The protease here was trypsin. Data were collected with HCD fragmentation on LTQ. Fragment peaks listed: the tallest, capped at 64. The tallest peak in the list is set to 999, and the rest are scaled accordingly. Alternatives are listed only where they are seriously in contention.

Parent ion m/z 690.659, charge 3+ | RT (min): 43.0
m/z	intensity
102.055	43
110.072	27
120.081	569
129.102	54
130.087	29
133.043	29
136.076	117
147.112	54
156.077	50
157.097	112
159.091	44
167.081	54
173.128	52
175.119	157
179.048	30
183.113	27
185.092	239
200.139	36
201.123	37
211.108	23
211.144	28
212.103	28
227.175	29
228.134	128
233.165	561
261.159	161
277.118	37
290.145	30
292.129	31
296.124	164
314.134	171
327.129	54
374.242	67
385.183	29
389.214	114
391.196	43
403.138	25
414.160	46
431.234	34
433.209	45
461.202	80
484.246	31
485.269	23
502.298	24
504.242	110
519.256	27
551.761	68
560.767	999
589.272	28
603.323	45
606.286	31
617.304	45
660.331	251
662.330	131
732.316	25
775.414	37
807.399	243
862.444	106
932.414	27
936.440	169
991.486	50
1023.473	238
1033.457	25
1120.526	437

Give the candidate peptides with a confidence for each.
LNYQSPNDFESLC(cam)QNLK - near certain

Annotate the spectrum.
y1 (147.112); y3 (374.242); y4 (502.298); y5 (662.330); y6 (775.414); y7 (862.444); y8 (991.486); b2 (228.134); b3 (391.196); b4 (519.256); b5 (606.286); b8 (932.414); y1-18 (129.102); y1-17 (130.087); y4-17 (485.269); b2-17 (211.108); a2 (200.139); int(SP-28) (157.097); int(SP-18) (167.081); int(SL-28) (173.128); int(SL-18) (183.113); int(SP) (185.092); int(SL) (201.123); int(PN) (212.103); int(FE) (277.118); int(YQ) (292.129); int(PND) (327.129); int(C(cam)QN) (403.138); int(SPND) (414.160); immonium E (102.055); immonium F (120.081); immonium C(cam) (133.043); immonium Y (136.076)
Apparently also in the isolation window: FLPSEFGVDVDR (2+), giving y1 (175.119); b2 (261.159); y2 (290.145); y3 (389.214); y4 (504.242); y6 (660.331); y7 (807.399); y8 (936.440); y9 (1023.473); y10 (1120.526)